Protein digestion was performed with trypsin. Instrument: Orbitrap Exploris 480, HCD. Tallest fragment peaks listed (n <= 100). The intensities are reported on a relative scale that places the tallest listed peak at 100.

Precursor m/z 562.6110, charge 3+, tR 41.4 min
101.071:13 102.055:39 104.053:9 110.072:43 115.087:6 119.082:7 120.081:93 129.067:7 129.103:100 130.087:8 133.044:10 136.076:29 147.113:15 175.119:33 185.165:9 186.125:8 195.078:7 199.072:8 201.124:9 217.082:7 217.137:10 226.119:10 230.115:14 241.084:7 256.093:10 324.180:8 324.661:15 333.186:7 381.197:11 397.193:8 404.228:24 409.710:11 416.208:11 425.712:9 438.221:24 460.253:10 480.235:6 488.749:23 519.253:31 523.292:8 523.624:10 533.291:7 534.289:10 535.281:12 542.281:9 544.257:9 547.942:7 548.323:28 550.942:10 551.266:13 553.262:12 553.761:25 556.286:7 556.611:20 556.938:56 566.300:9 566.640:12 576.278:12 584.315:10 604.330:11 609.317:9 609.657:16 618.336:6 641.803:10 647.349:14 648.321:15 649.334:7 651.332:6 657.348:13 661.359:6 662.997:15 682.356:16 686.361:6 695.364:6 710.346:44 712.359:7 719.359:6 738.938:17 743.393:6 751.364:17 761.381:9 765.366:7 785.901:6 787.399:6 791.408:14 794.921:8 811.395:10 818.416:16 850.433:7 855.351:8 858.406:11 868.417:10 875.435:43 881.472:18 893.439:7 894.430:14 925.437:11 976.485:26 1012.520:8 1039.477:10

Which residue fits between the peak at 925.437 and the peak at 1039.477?
They sit 114.040 apart, and that matches asparagine (N) (residue mass 114.043).

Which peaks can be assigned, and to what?
mz,ion
101.071,Q immonium
104.053,M immonium
120.081,F immonium
175.119,y1
230.115,int. QT
324.180,y5^2
381.197,y6^2
397.193,b7-18^2
404.228,y3
409.710,y7^2
416.208,b4
425.712,b8-18^2
438.221,y8^2
480.235,y9-17^2
488.749,y9^2
519.253,y4
553.761,y10-17^2
556.611,precursor-18^3
556.938,precursor-17^3
641.803,b12^2
647.349,y5
682.356,a6
710.346,b6
765.366,y14^2
811.395,b7
818.416,y7
858.406,y8-17
868.417,b8
875.435,y8
925.437,b9
976.485,y9
1039.477,b10

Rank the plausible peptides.
1) RAMGFFTGGNKDQTR, confident

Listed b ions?
b4, b6, b7, b8, b9, b10 and b12.

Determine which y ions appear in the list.
y1, y3, y4, y5, y6, y7, y8, y9 and y14.